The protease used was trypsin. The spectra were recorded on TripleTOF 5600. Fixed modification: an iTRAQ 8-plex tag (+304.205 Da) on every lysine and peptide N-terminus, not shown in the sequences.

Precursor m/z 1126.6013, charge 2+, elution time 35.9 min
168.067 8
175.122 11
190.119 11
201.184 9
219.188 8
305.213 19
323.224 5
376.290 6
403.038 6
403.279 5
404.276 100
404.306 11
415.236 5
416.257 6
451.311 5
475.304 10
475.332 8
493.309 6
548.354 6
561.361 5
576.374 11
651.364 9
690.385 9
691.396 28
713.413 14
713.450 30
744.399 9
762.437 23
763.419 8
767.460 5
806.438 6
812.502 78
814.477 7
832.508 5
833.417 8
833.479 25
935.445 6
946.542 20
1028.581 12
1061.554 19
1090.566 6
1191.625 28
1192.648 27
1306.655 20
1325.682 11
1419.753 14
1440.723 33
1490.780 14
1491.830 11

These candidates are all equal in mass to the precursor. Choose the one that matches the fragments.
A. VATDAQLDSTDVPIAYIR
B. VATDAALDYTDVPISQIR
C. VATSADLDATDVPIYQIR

It's B: VATDAALDYTDVPISQIR.

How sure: very strong, 99%
Assigned peaks: 175.122 y(1), 305.213 cleaved tag, 376.290 a(1), 404.276 b(1), 416.257 y(3), 576.374 b(3), 691.396 b(4), 762.437 b(5), 812.502 y(7), 833.479 b(6), 946.542 b(7), 1028.581 y(9), 1191.625 y(10), 1306.655 y(11), 1325.682 b(10), 1419.753 y(12), 1440.723 b(11), 1490.780 y(13)